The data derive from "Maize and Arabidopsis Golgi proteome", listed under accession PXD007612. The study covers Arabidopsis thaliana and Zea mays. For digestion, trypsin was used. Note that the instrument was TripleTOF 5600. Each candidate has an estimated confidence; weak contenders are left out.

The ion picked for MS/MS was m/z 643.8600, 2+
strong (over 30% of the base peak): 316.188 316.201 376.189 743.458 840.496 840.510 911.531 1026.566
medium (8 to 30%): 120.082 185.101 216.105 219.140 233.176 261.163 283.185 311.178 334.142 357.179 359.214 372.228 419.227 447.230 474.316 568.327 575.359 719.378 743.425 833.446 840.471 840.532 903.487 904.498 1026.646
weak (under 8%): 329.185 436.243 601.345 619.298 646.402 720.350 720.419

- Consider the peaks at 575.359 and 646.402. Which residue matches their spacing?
  The residue mass of alanine (A) is 71.037, which matches the gap of 71.043.

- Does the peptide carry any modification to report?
  No, nothing to report.

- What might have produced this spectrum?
  LFDAPPATVTVR, confident

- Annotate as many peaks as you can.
  120.082 F immonium; 261.163 b2; 334.142 internal-FDA; 372.228 y7++; 376.189 b3; 419.227 a4; 447.230 b4; 474.316 y4; 575.359 y5; 646.402 y6; 743.458 y7; 840.496 y8; 911.531 y9; 1026.566 y10

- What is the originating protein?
  Uncharacterized protein sll0103 (sll0103_8, A0A8J8XUX6, Zea mays), residues 319 to 330; the same sequence is also encoded elsewhere (other genes: 6).

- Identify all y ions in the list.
  y4, y5, y6, y7, y8, y9 and y10.

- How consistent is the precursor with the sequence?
  Using the theoretical m/z of 643.8588, one obtains an error of +1.9 ppm.